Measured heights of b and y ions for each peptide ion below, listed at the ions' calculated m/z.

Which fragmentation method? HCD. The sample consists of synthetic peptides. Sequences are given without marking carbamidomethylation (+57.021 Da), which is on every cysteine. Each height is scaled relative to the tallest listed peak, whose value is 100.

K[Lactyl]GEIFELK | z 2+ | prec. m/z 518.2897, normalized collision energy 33
147.113	46	y(1)
258.145	35	b(2)
260.197	63	y(2)
387.187	73	b(3)
389.239	18	y(3)
445.237	7	b(7) 2+
500.271	14	b(4)
536.308	41	y(4)
647.340	6	b(5)
649.392	29	y(5)
776.383	7	b(6)
778.435	29	y(6)
835.456	100	y(7)
889.467	1	b(7)

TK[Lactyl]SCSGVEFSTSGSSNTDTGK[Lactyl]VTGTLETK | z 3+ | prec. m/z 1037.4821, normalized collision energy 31
147.113	14	y(1)
248.160	27	y(2)
302.171	24	b(2)
375.206	3	y(7) 2+
377.203	28	y(3)
389.203	13	b(3)
490.287	23	y(4)
553.309	6	y(10) 2+
591.335	5	y(5)
648.356	46	y(6)
693.287	2	b(6)
700.804	4	b(13) 2+
749.404	100	y(7)
848.472	35	y(8)
884.434	8	y(17) 2+
927.950	4	y(18) 2+
1048.589	16	y(9)
1095.524	23	y(21) 2+
1105.610	57	y(10)
1206.658	25	y(11)
1260.556	3	b(24) 2+
1311.080	2	b(25) 2+
1321.685	35	y(12)
1536.775	18	y(14)
1710.839	5	y(16)

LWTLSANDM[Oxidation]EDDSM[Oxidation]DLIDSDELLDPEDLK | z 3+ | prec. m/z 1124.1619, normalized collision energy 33
147.113	7	y(1)
260.197	16	y(2)
300.171	10	b(2)
375.224	7	y(3)
401.218	9	b(3)
601.319	100	y(5)
672.372	13	b(6)
716.346	32	y(6)
829.430	20	y(7)
942.514	10	y(8)
1071.557	7	y(9)
1186.584	5	y(10)
1273.616	5	y(11)
1388.643	22	y(12)